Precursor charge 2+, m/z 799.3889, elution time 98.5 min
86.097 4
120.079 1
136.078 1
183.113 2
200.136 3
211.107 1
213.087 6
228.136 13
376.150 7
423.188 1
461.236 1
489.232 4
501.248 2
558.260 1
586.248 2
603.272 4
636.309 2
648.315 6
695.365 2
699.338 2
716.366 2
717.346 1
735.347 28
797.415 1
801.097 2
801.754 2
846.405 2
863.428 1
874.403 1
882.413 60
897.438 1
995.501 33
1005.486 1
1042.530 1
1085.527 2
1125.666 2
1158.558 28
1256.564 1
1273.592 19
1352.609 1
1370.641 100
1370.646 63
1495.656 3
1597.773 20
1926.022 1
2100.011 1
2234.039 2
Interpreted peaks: y(3) = 501.248; y(4) = 648.315; y(5) = 735.347; y(6) = 882.413; y(7) = 995.501; y(8) = 1158.558; y(9) = 1273.592; y(10) = 1370.641; b(2) = 228.136; b(5) = 603.272; b(6) = 716.366; b(7) = 863.428; y(5)-H2O = 717.346; y(9)-NH3 = 1256.564; y(10)-H2O = 1352.609; b(2)-NH3 = 211.107; b(4)-NH3 = 423.188; b(5)-NH3 = 586.248; b(6)-NH3 = 699.338; b(7)-NH3 = 846.405; a(2) = 200.136; parent = 1597.773; int PD = 213.087; int PDY = 376.150; int PDYL = 489.232; L/I immonium = 86.097; F immonium = 120.079; Y immonium = 136.078
Call: LNPDYLFSFYYR [50%]; LNPDYIFSFYYR [50%]
The sequence fits with Ile and with Leu.
Neutral mass: 1596.763 Da

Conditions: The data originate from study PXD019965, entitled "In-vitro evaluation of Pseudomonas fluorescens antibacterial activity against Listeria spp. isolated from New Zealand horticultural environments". Sample source (organism): Pseudomonas fluorescens. The sample: material: cells; medium: BHI broth; time: 24 h growth; extract: whole-cell lysate, tryptic digest. Cleavage enzyme: trypsin. Note that the instrument was TripleTOF 6600.